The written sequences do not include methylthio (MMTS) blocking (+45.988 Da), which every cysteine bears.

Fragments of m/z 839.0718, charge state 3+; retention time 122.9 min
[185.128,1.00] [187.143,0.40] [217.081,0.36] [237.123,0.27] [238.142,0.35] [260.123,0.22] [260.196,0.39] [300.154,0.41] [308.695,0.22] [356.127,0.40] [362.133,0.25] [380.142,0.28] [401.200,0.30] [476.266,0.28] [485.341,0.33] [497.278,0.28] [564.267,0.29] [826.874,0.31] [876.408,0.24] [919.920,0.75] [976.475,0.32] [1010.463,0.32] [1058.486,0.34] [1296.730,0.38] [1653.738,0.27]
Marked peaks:
260.196 y2 +LK
476.266 y4 +SE
1010.463 y9
826.874 y14++
876.408 y15++ +V
919.920 y16++ +S
976.475 y17++ +I
185.128 b2 +LA
300.154 b3 +D
401.200 b4 +T
564.267 b5 +Y
217.081 int DT
362.133 int DTY-H2O
380.142 int DTY
Proposed peptide: LADTYISVFDKDHDANFSSELK
Chance of being right: 90%
Modified residues: none
Formula: C112H167N27O39
Precursor mass error: +0.8 ppm
Backbone bonds with an ion: 10 of 21
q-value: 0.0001
Protein match: Midasin (MDN1, Q12019)
Position in protein: 3210-3231
Species: Saccharomyces cerevisiae
Precursor neutral mass: 2514.194 Da
Order not shown by the fragments: L1-A2, F9-H13, D14-S18, S19-E20, L21-K22

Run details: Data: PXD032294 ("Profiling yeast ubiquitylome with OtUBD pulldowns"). The sample was taken from Saccharomyces cerevisiae. Proteins were digested with trypsin. Instrument | Q Exactive.